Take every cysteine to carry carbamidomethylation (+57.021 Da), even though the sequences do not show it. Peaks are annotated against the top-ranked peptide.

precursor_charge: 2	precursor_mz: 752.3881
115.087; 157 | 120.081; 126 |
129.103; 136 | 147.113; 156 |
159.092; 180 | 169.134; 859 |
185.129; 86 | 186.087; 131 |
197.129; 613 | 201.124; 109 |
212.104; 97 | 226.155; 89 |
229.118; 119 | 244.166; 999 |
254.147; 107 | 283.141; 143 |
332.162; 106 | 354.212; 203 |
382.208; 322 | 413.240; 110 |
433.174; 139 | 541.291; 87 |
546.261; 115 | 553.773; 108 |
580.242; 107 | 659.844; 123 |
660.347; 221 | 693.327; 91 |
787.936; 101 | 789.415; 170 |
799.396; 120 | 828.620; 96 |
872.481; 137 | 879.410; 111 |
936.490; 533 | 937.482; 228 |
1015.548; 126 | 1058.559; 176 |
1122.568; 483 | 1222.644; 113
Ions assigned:
y1 147.11
y2 244.17
y7 789.42
y8 936.49
y9 1122.57
y11^2 659.84
b3 186.09
b4 283.14
b5 382.21
y1-H2O 129.10
y2-H2O 226.16
a5 354.21
internal PV-CO 169.13
internal AI 185.13
internal PV 197.13
internal M[Oxidation]AI 332.16
internal DVM[Oxidation]A 433.17
F immonium 120.08
W immonium 159.09
Assignment: GGAPVWFDVM[Oxidation]AIPK, 0.99
Chemical formula: C71H106N16O18S | Error: +1.6 ppm | Share of listed intensity explained: 68% | Bonds covered: 7 of 13 | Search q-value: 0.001 | Protein match: Putrescine-binding periplasmic protein (C7S16_0803, A0AAW9D5Y8) | Position in protein: 265-278 | Measured neutral mass: 1502.762 Da | Order taken from the database: G1-A3, D8-I12

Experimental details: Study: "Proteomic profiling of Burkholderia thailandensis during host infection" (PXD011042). The study's record names Homo sapiens and Burkholderia thailandensis. The digestion used trypsin. Recorded on Q Exactive.